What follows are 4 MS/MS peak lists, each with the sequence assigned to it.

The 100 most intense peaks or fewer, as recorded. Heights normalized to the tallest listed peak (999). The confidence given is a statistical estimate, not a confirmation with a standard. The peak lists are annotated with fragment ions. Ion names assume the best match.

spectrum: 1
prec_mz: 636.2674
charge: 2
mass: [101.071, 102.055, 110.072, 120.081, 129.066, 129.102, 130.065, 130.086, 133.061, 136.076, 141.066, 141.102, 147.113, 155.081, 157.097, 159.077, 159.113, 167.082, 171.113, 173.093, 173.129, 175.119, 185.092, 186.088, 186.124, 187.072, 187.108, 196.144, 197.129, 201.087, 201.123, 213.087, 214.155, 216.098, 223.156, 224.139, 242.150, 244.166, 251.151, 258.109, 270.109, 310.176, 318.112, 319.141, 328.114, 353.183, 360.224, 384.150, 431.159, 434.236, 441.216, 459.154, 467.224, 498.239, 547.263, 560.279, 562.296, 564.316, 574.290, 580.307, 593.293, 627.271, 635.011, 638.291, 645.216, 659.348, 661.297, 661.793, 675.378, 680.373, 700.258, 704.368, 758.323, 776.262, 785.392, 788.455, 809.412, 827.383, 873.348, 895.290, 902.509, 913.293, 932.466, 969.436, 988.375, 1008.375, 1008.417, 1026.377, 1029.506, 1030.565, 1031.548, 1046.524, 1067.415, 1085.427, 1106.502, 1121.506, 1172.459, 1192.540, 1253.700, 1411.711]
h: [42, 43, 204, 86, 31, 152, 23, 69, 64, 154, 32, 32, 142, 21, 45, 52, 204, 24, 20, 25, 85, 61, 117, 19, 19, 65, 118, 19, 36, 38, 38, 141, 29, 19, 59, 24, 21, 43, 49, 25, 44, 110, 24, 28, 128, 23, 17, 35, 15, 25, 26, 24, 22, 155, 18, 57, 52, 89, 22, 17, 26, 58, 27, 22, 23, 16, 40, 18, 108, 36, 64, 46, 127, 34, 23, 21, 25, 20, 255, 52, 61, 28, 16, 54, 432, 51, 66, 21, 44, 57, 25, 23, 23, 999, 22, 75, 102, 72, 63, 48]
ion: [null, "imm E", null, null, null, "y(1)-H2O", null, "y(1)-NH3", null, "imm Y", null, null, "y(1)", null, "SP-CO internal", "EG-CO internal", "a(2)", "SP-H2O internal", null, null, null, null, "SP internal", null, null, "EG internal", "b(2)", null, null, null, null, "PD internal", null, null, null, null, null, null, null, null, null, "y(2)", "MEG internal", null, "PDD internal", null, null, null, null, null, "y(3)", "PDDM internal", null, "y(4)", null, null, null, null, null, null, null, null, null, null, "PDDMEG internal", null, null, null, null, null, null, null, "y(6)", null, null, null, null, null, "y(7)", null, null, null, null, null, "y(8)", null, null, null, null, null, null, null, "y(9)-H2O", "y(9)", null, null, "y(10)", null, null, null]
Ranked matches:
1. VSPDDMEGMYK (very high)

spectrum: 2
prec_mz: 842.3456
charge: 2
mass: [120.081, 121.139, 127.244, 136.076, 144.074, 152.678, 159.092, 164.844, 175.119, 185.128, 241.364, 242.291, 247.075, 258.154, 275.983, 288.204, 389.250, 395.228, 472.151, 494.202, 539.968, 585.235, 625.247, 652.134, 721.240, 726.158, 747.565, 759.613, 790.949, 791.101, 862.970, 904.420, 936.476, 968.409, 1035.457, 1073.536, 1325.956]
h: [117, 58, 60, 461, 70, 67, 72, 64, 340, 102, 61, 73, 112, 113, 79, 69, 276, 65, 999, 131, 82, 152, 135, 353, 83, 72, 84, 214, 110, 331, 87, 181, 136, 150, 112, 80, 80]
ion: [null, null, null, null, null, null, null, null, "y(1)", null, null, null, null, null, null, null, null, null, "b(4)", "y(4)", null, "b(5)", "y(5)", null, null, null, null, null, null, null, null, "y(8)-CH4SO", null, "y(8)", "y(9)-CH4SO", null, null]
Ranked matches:
1. [-17.0265]-QNMDLMTELMGDM[+15.9949]R (high)

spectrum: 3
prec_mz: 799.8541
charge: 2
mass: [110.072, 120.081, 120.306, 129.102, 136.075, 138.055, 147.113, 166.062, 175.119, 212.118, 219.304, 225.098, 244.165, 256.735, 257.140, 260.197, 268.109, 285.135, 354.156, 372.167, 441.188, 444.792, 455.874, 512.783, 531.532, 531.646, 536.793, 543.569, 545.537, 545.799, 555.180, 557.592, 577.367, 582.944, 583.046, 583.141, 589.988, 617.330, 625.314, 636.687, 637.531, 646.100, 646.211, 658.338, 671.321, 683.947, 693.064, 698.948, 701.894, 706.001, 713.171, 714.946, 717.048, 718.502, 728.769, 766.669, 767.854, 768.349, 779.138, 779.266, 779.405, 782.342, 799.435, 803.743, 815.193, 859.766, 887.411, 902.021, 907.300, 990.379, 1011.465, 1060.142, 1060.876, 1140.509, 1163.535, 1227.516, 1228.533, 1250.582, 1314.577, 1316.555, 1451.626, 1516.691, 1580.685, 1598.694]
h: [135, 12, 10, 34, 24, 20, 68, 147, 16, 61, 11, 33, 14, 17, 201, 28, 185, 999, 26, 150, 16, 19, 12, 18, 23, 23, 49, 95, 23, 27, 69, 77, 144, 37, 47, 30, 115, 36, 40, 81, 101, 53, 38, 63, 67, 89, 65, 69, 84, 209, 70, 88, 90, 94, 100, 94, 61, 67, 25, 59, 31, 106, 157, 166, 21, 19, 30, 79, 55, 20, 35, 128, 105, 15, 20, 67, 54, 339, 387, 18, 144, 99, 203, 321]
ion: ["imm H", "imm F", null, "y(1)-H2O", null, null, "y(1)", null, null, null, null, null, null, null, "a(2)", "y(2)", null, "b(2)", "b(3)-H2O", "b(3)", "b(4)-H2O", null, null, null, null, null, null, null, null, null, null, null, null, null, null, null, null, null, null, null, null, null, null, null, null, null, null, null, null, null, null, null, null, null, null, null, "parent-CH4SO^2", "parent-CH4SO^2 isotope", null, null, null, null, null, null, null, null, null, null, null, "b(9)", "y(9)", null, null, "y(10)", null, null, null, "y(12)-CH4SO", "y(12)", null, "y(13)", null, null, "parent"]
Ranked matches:
1. FHSSESGEEM[+15.9949]TTLK (very high)

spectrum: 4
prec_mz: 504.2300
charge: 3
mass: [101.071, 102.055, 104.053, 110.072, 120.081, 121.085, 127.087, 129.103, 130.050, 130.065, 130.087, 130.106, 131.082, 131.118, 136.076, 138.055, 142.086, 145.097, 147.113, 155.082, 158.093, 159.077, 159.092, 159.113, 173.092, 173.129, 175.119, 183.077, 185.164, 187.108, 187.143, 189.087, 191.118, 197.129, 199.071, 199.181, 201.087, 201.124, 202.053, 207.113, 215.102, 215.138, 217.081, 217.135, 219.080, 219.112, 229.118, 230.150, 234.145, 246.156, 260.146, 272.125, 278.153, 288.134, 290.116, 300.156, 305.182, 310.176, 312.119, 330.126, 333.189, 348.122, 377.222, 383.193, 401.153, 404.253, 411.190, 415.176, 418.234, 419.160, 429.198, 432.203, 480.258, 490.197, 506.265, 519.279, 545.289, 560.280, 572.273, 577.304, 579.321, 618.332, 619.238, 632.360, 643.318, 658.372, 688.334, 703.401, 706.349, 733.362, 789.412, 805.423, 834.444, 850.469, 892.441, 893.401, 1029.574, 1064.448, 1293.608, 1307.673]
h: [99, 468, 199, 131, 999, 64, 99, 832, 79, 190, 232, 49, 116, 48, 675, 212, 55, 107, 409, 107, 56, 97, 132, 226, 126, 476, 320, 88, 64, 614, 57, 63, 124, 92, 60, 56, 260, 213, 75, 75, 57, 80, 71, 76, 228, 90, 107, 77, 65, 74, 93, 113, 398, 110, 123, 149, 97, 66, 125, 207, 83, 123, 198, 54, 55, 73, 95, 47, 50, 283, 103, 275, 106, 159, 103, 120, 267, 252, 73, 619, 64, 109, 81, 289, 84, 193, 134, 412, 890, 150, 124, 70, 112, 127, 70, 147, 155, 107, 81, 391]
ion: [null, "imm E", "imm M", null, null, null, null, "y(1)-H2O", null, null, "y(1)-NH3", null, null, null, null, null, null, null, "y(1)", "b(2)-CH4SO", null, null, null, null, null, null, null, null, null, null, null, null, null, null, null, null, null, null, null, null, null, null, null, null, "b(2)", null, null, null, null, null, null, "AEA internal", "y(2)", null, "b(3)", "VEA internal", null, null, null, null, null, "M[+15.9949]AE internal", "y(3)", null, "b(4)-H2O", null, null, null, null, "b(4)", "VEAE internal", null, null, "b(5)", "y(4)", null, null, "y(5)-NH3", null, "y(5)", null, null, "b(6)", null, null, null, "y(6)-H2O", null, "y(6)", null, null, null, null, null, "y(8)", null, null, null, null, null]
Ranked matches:
1. AM[+15.9949]AEAESVEAEVMK (very high)

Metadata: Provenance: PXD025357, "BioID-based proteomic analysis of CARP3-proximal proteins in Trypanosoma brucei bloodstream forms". The material is from Trypanosoma brucei. Peptides were generated by digestion with trypsin. Measured on Q Exactive. The peak lists were processed by MaxQuant, which moves fragments of known charge to their 1+ m/z.